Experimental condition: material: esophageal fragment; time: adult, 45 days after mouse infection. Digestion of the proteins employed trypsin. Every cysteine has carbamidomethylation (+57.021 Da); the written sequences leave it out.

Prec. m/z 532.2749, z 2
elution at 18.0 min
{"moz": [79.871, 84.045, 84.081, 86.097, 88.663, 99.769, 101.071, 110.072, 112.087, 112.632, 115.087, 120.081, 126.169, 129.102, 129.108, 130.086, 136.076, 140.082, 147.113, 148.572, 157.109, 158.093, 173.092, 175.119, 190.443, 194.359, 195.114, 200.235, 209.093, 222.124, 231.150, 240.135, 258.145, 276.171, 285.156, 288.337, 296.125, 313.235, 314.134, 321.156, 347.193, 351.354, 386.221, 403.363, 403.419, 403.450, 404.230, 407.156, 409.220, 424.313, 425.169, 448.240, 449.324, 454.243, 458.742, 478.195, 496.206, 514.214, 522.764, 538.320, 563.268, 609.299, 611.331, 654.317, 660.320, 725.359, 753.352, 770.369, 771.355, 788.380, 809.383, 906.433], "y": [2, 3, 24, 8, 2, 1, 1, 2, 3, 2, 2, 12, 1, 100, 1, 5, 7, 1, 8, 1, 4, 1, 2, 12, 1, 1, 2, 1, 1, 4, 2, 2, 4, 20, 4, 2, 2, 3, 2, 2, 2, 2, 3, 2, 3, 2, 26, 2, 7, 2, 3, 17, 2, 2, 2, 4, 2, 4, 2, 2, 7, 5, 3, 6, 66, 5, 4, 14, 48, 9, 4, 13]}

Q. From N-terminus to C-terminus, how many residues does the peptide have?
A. Number of residues: 9.

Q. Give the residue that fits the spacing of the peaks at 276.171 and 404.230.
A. The observed gap, 128.059, agrees with the residue mass of glutamine (Q), 128.059.

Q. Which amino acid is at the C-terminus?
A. K, that is, lysine.

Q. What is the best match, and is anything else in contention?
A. FKQPDTAEK, probability 99%

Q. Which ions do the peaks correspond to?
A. imm(E-H2O) at 84.05 | imm(K-NH3) at 84.08 | imm(Q) at 101.07 | imm(F) at 120.08 | y1-H2O at 129.10 | y1-NH3 at 130.09 | y1 at 147.11 | int(TA) at 173.09 | y2-H2O at 258.15 | b2 at 276.17 | int(PDT-H2O) at 296.13 | int(PDT) at 314.13 | y3 at 347.19 | b3-H2O at 386.22 | b3 at 404.23 | y4 at 448.24 | y8++ at 458.74 | int(PDTAE) at 514.21 | y5 at 563.27 | y6 at 660.32

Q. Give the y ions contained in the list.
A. y1, y3, y4, y5, y6 and y8.